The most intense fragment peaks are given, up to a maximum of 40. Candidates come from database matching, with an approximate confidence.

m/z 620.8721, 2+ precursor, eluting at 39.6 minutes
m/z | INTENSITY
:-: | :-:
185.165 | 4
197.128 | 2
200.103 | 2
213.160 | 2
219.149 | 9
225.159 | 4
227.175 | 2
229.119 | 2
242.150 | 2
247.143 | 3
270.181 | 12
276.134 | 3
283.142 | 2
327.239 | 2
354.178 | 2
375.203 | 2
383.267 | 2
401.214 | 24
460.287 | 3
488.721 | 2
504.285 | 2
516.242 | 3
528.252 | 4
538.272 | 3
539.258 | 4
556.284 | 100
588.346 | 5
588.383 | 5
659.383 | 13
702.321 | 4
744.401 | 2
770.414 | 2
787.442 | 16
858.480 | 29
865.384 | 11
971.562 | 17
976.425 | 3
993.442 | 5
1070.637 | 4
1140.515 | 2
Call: GLVLAQAQTLAR, probability 0.99
Chemical formula: C54H97N17O16; Precursor error: -0.2 ppm; Share of listed intensity explained: 32%; Backbone bonds with an ion: 7 of 11; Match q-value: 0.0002; Protein's organism: Chlorobaculum tepidum; Precursor neutral mass: 1239.730 Da
Peak annotations: y8 (858.480), y9 (971.562), y7 (787.442), y6 (659.383), b3 (270.181), y5 (588.346), y10 (1070.637), y4 (460.287), b4 (383.267), y7-NH3 (770.414)
Likely also present: VFQYWDPER/2 at m/z 620.29, with b2 (247.143), b3 (375.203), y3 (401.214), y4 (516.242), y5 (702.321), y6 (865.384), y7 (993.442), y8 (1140.515)

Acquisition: The sample derives from Chlorobaculum tepidum TLS. Recorded for this sample: material: extracellular sulfur globules; time: 20 hours post incubation. Protein cleavage by trypsin. The fragmentation method was HCD.